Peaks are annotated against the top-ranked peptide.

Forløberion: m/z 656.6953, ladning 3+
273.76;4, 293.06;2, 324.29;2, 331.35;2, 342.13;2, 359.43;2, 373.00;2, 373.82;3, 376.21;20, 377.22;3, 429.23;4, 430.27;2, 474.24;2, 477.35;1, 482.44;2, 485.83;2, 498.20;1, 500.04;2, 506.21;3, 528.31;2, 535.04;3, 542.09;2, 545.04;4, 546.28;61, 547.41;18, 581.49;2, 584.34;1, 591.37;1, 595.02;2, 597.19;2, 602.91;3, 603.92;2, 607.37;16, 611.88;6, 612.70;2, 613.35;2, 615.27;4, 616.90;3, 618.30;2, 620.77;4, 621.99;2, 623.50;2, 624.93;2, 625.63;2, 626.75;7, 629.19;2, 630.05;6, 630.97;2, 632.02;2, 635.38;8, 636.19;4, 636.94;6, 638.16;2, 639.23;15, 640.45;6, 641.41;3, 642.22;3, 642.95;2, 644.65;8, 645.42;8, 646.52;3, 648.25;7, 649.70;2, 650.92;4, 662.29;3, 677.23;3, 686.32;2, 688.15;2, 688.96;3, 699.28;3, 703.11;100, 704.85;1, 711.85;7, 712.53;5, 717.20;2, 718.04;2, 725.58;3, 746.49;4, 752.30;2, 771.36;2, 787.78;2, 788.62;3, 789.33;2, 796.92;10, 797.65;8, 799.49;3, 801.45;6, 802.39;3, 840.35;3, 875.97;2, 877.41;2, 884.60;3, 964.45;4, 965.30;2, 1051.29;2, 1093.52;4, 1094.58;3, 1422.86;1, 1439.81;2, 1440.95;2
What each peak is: y(1) +K[+229.1629] 376.21; y(2) +K[+42.0106] 546.28; y(2)++ 273.76; y(3) +V 645.42; y(4) +T 746.49; y(4)++ 373.82; b(2) +[+229.1629]-QA 429.23; b(4) +SV 615.27; b(5) +A 686.32; b(6) +D 801.45; b(7) +Y 964.45; b(8) +E 1093.52; b(9)++ +E 611.88; b(10)++ +T 662.29; b(11)++ +V 711.85; b(11)-H2O++ 703.11; b(12)++ or y(12)-H2O++ 796.92; y(1) isotope 377.22; b(2) isotope 430.27; y(3) isotope 646.52; b(6) isotope 802.39; b(7) isotope 965.30; b(8) isotope 1094.58
Putative IDs:
* [+229.1629]-QASVADYEETVK[+42.0106]K[+229.1629] (0.99)
Modifications: a TMT 6/10/11-plex tag on the N-terminus, acetylation on K12 and a TMT 6/10/11-plex tag on K13
Elemental formula: C81[13C]8H144N18[15N]2O29
Precursor error: +1.2 ppm
Intensity explained: 52%
Bond coverage: 10 of 12
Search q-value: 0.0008
From protein: Alpha-aminoadipic semialdehyde dehydrogenase (ALDH7A1, P49419)
Location: 82-94
Species: Homo sapiens
Measured neutral mass: 1967.064 Da
Order taken from the database: Q1-A2, S3-V4

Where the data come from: The material is from Homo sapiens. The sample was digested using trypsin. Instrument: Orbitrap Fusion; fragmentation: CID. Fragment masses are of low resolution, good to about 0.5 m/z.